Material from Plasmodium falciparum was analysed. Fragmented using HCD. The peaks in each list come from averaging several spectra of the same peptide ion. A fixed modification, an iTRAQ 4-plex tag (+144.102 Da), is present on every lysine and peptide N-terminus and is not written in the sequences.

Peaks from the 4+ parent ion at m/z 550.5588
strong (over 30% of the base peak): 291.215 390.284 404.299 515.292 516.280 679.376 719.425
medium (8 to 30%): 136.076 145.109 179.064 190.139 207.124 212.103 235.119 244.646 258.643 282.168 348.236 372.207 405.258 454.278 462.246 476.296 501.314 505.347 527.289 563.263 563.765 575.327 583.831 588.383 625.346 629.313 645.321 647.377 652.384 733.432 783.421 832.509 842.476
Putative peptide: HPHLNVPNLHIMM(ox)TLK [0.80]; HPHLNVPNLHIM(ox)MTLK [0.20]
Peak annotations, taking the likeliest candidate: 291.215 = y1, 516.280 = b3, 719.425 = y5-CH4SO, 404.299 = y2, 679.376 = y10(2+), 235.119 = internal PH, 505.347 = y3, 647.377 = y10-CH4SO(2+), 527.289 = b8(2+), 372.207 = b5(2+), 145.109 = tag ion, 588.383 = y4-CH4SO, 212.103 = internal PN, 842.476 = b6, 462.246 = internal PHLN, 282.168 = b1, 783.421 = y5, 832.509 = y6-CH4SO, 575.327 = internal PNLHI, 207.124 = internal PH-CO, 583.831 = b9(2+), 258.643 = b3(2+), 652.384 = y4